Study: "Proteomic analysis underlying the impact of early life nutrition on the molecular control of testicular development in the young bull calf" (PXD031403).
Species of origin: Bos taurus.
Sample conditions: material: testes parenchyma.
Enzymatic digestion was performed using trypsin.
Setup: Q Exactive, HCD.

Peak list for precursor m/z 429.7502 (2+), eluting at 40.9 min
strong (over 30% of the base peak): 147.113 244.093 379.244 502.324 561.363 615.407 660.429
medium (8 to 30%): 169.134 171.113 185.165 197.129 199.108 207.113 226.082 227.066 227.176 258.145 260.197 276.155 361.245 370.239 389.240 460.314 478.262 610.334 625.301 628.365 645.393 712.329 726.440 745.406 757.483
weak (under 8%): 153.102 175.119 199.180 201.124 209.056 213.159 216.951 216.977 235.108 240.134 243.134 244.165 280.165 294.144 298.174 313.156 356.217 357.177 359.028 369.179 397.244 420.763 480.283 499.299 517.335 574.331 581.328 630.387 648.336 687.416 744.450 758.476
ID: DQILLEK (80%)
Precursor neutral mass: 857.486 Da
Interpreted peaks:
147.113 y(1)
226.082 b(2)-H2O
227.066 b(2)-NH3
244.093 b(2)
258.145 y(2)-H2O
276.155 y(2)
356.217 internal LLE
357.177 b(3)
389.240 y(3)
502.324 y(4)
615.407 y(5)
726.440 y(6)-NH3
Another precursor seems to contribute: TPVTVTLK [z=2] - b(2) 199.108, y(2) 260.197, b(3) 298.174, y(3) 361.245, y(4) 460.314, y(5) 561.363, y(6) 660.429, y(7) 757.483